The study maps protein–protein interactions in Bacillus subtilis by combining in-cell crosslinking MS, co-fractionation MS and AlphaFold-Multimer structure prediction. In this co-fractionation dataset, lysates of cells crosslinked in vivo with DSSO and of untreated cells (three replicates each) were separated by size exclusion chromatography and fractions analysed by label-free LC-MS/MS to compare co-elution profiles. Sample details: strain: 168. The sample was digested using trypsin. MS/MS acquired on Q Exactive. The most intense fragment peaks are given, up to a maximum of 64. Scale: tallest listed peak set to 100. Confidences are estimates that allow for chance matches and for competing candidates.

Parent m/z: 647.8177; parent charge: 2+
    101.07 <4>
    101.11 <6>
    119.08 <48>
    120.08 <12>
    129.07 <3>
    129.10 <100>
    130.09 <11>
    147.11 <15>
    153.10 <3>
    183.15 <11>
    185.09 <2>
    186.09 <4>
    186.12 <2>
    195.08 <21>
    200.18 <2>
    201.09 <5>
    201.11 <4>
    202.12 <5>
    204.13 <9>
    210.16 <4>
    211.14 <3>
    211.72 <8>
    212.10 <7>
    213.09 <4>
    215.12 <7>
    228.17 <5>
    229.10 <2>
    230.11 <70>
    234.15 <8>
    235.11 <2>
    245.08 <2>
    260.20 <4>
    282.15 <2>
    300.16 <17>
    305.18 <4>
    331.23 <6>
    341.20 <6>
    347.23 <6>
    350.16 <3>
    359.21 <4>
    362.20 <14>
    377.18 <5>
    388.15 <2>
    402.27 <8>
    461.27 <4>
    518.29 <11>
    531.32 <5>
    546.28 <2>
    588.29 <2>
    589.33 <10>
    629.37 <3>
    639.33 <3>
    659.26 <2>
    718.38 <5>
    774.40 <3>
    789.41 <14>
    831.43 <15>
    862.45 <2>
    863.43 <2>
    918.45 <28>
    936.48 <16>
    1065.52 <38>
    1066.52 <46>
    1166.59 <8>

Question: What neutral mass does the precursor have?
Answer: 1293.621 Da, where the mass equals 2 times (m/z − 1.00728).

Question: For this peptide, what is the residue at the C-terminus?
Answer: Lysine (K).

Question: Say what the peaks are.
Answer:
147.11 y1 +K
260.20 y2 +L
331.23 y3 +A
402.27 y4 +A
531.32 y5 +E
774.40 y7 +QD
831.43 y8 +G
918.45 y9 +S
1065.52 y10 +F
230.11 b2 +TQ
377.18 b3 +F
129.10 y1-18
130.09 y1-17
588.29 y11-18(2+)
212.10 b2-18
213.09 b2-17
202.12 a2
388.15 SGQD internal
101.07 immonium Q
101.11 immonium K
120.08 immonium F
1066.52 y10 13C

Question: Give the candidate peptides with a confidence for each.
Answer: TQFSGQDEAALK
Assignment confidence: 99%

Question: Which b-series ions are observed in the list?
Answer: b2 and b3.

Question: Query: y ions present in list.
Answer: y1, y2, y3, y4, y5, y7, y8, y9 and y10.

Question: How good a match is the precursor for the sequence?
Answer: That is an error of +0.6 ppm, since the calculated m/z is 647.8173.

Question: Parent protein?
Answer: Trigger factor (tig, P80698), residues 335 to 346.